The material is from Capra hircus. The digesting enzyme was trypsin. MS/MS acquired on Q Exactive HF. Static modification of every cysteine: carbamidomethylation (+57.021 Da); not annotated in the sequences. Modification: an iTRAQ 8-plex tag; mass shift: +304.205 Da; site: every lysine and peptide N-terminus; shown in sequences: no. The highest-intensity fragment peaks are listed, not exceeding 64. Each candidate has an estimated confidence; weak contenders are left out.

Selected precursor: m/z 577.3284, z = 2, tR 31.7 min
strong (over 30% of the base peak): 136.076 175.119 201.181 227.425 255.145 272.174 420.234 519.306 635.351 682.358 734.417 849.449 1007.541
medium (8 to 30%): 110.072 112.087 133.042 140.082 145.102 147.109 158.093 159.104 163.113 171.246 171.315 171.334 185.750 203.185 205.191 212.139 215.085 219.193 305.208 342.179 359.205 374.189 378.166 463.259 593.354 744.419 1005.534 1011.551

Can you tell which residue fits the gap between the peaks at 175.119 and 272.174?
The step is 97.055; proline (P) has residue mass 97.053 and matches it.

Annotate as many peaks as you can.
175.119 = y(1) +R; 272.174 = y(2) +P; 359.205 = y(3) +S; 635.351 = y(5) +YL; 734.417 = y(6) +V; 420.234 = b(1) +D; 519.306 = b(2) +V; 682.358 = b(3) +Y; 158.093 = y(1)-NH3; 255.145 = y(2)-NH3; 342.179 = y(3)-NH3; 112.087 = Imm-R-NH3; 136.076 = Imm-Y

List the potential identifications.
DVYLSPR (0.99)

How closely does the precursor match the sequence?
-2.0 ppm, based on a calculated m/z of 577.3296.

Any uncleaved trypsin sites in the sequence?
None present.